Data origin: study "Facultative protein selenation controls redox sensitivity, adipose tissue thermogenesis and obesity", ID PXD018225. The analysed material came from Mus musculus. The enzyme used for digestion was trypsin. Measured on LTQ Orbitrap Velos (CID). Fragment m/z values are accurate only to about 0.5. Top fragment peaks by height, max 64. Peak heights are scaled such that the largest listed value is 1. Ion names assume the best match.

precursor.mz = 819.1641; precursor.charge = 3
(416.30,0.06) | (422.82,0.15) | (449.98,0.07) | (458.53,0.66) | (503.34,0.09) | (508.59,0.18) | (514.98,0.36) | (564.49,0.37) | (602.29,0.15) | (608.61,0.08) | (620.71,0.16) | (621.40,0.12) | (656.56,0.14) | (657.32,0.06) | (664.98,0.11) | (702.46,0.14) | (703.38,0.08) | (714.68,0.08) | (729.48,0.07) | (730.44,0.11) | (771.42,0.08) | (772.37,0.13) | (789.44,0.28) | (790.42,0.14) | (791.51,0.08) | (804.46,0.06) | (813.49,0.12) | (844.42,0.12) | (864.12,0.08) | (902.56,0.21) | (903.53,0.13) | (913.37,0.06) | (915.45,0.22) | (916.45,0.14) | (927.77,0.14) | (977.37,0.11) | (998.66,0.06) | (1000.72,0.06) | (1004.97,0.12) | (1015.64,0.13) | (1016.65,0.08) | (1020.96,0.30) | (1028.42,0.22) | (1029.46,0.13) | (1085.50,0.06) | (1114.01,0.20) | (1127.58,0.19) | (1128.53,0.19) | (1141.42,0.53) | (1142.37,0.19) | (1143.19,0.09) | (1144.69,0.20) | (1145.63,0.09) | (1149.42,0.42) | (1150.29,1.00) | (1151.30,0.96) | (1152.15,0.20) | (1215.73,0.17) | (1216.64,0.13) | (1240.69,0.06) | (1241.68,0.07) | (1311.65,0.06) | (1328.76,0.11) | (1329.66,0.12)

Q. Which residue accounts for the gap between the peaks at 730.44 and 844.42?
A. Peak-to-peak difference 113.98; matches asparagine (N), residue mass 114.04.

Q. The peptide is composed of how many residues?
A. A total of 19 residues.

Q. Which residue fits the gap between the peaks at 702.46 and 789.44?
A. Gap: 86.98 | Match: serine (S) | Residue mass: 87.03

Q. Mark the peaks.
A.
y4+	702.46
y5+ +S	789.44
y6+ +L	902.56
y7+ +L	1015.64
y8+ +E	1144.69
y9+ +A	1215.73
y9++	608.61
y10+ +L	1328.76
y10++	664.98
y11++ +V	714.68
y15++	927.77
y16++ +V	977.37
y17++ +S	1020.96
b2+ +(tmt)-GE	416.30
b3+ +S	503.34
b4+ +V	602.29
b5+ +Q	730.44
b6+ +N	844.42
b7+ +A	915.45
b8+ +L	1028.42
b9+ +V	1127.58
b9++	564.49
b10+ +L	1240.69
b10++	620.71
b11+ +A	1311.65
b18++	1141.42
y7-NH3+	998.66
b11++ or y10-NH3++	656.56
y12++ or y5-H2O+	771.42
y4+ isotope	703.38
y5+ isotope	790.42
y6+ isotope	903.53
b7+ isotope	916.45
y7+ isotope	1016.65
b8+ isotope	1029.46
y8+ isotope	1145.63
y9+ isotope	1216.64
y10+ isotope	1329.66

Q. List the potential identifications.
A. (tmt)-GESVQNALVLAELLSAVK(tmt)R [99%]